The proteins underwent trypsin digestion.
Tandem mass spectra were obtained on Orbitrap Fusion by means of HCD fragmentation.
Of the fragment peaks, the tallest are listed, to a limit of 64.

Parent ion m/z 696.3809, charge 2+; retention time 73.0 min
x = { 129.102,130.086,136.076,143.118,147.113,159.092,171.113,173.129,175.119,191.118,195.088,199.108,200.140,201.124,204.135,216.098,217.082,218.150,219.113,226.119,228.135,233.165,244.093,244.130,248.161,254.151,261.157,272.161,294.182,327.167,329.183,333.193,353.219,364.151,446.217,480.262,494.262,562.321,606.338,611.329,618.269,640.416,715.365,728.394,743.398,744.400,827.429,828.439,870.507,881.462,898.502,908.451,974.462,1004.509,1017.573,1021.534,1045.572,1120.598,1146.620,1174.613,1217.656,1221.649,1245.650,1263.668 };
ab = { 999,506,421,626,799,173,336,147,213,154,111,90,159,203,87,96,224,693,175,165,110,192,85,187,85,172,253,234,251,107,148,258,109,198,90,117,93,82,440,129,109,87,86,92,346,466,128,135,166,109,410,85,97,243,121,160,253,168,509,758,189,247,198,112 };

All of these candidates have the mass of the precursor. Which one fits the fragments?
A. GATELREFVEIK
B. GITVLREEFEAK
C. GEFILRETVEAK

Option B, GITVLREEFEAK. The counts of b and y ions that match are 2 for A, 15 for B and 5 for C.

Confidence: 0.99
Assignments:
y1-H2O+	129.10
y1-NH3+	130.09
a2+	143.12
y1+	147.11
b2+	171.11
y2-H2O+	200.14
y2-NH3+	201.12
y2+	218.15
b3-H2O+	254.15
b3+	272.16
y3-H2O+	329.18
b4-H2O+	353.22
y7-NH3++	446.22
y4+	494.26
y10++	611.33
b6+	640.42
a8+	870.51
b8+	898.50
y7+	908.45
y8-NH3+	1004.51
a9+	1017.57
y8+	1021.53
b9+	1045.57
y9+	1120.60
a10+	1146.62
b10+	1174.61
a11+	1217.66
y10+	1221.65
b11+	1245.65